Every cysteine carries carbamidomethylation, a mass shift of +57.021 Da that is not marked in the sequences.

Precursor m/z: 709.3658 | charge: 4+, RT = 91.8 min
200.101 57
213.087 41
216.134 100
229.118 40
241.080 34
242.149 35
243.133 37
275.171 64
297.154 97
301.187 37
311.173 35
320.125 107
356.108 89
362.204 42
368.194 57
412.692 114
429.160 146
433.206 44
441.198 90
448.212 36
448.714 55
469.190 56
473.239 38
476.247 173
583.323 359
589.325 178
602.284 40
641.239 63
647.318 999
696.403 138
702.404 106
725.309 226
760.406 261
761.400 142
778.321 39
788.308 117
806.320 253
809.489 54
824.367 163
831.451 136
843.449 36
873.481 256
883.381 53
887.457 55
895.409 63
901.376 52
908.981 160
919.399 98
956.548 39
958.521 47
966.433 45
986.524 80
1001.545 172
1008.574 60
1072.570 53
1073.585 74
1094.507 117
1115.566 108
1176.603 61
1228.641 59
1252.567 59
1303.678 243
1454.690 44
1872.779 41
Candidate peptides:
- EEDIDGFLVGGASLKPEFVEIINSKQ - 0.90
Elemental formula: C127H200N30O43 | Calculated mass: 2833.4386 Da | Error: -1.6 ppm | Bond coverage: 10 of 25 | From protein: Triosephosphate isomerase (SMACR_02004, A0A8S8ZJU5) | Order taken from the database: E1-F7, G10-K15, P16-V19, K25-Q26
Peak annotations:
200.101 57 ?
213.087 41 ?
216.134 100 ?
229.118 40 ?
241.080 34 b2-H2O+
242.149 35 ?
243.133 37 ?
275.171 64 y2+
297.154 97 ?
301.187 37 ?
311.173 35 ?
320.125 107 ?
356.108 89 b3-H2O+
362.204 42 y3+
368.194 57 ?
412.692 114 ?
429.160 146 ?
433.206 44 int. IDGF
441.198 90 ?
448.212 36 ?
448.714 55 ?
469.190 56 b4-H2O+
473.239 38 int. PEFV
476.247 173 y4+
583.323 359 ?
589.325 178 y5+
602.284 40 ?
641.239 63 b6-H2O+
647.318 999 ?
696.403 138 ?
702.404 106 y6+
725.309 226 ?
760.406 261 ?
761.400 142 ?
778.321 39 a7+
788.308 117 b7-H2O+
806.320 253 b7+
809.489 54 ?
824.367 163 ?
831.451 136 y7+
843.449 36 y15-NH3++
873.481 256 ?
883.381 53 ?
887.457 55 ?
895.409 63 ?
901.376 52 b8-H2O+
908.981 160 y17++
919.399 98 b8+
956.548 39 ?
958.521 47 y18++
966.433 45 ?
986.524 80 ?
1001.545 172 ?
1008.574 60 ?
1072.570 53 ?
1073.585 74 ?
1094.507 117 ?
1115.566 108 ?
1176.603 61 ?
1228.641 59 ?
1252.567 59 ?
1303.678 243 y11+
1454.690 44 ?
1872.779 41 ?
Probably co-isolated: SAPDTDPAQVAAQIIPM[Oxidation]LDR/3 at m/z 709.03, with 647.318 y5+ | 873.481 y7+ | 1072.570 y9+ | 1252.567 b13+

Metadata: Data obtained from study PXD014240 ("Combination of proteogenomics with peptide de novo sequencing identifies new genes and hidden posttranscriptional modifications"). In terms of species, the sample is from Sordaria macrospora. Conditions of this sample: strain: R19027 (wild type); genotype: wild type; genome: PRJNA391581; material: mycelium; time: 7 days; medium: BMM liquid medium; method: trypsin digestion, pH 8. The proteins had been digested by trypsin.